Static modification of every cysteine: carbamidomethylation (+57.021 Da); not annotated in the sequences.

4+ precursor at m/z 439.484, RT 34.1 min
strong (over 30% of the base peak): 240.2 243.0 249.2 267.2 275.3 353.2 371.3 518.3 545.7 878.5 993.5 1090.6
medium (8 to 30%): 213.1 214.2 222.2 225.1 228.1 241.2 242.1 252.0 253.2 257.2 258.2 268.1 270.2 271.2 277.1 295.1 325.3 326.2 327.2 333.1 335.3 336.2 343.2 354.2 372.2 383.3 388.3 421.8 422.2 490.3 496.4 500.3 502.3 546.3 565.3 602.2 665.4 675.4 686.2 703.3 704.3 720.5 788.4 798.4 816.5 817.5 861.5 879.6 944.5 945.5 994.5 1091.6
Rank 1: FFEKLPDGTW(diox)NLKK
ID confidence: highly likely, 90%
PTMs: dioxidation on W10
Formula: C83H123N19O23
Monoisotopic mass: 1753.9039 Da
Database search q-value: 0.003
Protein's organism: Homo sapiens
Identified fragments:
257.2: y2-H2O
258.2: y2-NH3
267.2: a2
275.3: y2
277.1: b2-H2O
388.3: y3
502.3: y4
518.3: b9(2+)
545.7: y9(2+)
665.4: b5
675.4: b11-H2O(2+)
720.5: y5
861.5: y7-NH3
878.5: y7
879.6: y7 M+1
993.5: y8
994.5: y8 M+1
1090.6: y9
1091.6: y9 M+1

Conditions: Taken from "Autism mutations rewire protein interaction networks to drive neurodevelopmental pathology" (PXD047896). This sample is of Homo sapiens origin. The enzyme used for digestion was trypsin. Fragmentation by HCD. Fragments were measured at unit resolution, so match them within 0.5 m/z.